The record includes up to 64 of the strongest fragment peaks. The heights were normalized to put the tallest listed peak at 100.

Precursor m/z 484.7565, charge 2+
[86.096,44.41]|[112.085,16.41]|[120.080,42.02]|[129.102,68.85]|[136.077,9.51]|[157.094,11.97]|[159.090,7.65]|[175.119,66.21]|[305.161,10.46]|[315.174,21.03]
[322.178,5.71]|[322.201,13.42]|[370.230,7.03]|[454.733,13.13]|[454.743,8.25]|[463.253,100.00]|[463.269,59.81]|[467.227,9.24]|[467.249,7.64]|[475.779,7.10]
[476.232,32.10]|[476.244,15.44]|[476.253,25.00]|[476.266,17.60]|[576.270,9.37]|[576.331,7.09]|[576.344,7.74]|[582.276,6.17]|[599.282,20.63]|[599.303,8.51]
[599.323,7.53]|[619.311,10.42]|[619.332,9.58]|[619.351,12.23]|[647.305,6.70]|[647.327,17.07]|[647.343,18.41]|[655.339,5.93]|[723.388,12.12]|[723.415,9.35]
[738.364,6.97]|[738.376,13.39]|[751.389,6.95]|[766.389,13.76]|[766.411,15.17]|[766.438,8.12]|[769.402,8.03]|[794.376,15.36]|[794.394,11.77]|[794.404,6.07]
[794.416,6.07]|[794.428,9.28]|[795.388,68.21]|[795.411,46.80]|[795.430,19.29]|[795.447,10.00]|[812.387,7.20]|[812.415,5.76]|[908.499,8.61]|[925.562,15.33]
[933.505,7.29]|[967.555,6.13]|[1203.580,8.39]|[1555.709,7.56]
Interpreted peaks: y1 175.119, y6 812.415, b5 647.327, b6 794.394, y2-NH3 305.161, y5-NH3 738.364, y6-NH3 795.388, a1 129.102, a5 619.332, parent-NH3++ 476.244, immonium L/I 86.096, immonium F 120.080, immonium Y 136.077
Rank 1: [Carbamyl]-IGRNYFR
Match confidence: 80%
Alternatives: none close
Observed mass: 967.498 Da

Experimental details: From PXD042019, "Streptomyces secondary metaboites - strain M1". Material from Streptomyces globisporus was analysed. A Streptomyces globisporus isolate (strain M1) from the rhizosphere of a traditional medicinal plant was characterised as a source of antimicrobial secondary metabolites. Its intracellular proteome from mycelium of a three-day broth culture was profiled by a single label-free shotgun proteomics run. Recorded for this sample: strain: M1 (rhizosphere isolate); material: mycelium (intracellular proteins); time: 3 days; extract: tryptic/Lys-C peptides of TCA-precipitated protein. Proteolysis was carried out with trypsin. MS instrument: TripleTOF 5600.